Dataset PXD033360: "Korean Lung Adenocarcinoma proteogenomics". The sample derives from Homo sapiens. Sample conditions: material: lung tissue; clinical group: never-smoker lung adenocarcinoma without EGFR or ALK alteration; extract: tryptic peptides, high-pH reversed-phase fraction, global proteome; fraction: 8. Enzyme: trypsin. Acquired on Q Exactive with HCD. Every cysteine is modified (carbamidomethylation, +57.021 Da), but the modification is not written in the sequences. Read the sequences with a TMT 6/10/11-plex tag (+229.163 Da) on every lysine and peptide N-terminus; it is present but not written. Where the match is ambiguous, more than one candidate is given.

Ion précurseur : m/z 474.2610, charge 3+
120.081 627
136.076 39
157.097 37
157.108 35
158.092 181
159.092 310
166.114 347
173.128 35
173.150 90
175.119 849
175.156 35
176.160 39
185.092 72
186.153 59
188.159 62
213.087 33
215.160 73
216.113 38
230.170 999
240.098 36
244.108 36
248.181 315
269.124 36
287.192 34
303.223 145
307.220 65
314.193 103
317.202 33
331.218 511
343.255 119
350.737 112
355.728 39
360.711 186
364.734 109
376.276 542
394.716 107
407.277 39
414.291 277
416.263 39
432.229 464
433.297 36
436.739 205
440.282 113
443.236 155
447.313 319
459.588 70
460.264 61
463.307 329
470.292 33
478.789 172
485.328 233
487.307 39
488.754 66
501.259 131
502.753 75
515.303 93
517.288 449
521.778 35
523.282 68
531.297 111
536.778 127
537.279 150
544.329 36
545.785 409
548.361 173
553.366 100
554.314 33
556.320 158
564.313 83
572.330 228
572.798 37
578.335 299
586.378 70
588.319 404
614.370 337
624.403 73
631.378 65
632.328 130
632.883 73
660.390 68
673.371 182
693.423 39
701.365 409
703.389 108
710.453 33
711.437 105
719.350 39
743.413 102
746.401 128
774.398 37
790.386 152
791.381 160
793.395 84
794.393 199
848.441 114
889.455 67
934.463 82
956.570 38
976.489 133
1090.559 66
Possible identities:
1) TPSGEFLERR, probability 99%
Formula: C59[13C]4H102N17[15N]O19
Calculated monoisotopic mass: 1419.7673 Da
Error: -4.3 ppm
Explained intensity: 42%
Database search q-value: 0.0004
Taxon: Homo sapiens
Precursor neutral mass: 1419.761 Da
Residues whose order the peaks leave open: P2-S3
Fragment matches:
mz,ion
120.081,immonium F
157.108,y(1)-H2O
158.092,y(1)-NH3
166.114,y(2)++
175.119,y(1)
230.170,whole tag
303.223,a(1)
314.193,y(2)-NH3
331.218,b(1)
360.711,y(5)++
443.236,y(3)-NH3
460.264,y(3)
487.307,a(3)
515.303,b(3)
536.778,y(9)-H2O++
537.279,y(9)-H2O++ 13C
544.329,a(4)
545.785,y(9)++
554.314,b(4)-H2O
556.320,y(4)-NH3
572.330,b(4)
673.371,a(5)
701.365,b(5)
703.389,y(5)-NH3
848.441,b(6)
889.455,y(7)-NH3
976.489,y(8)-NH3
1090.559,b(8)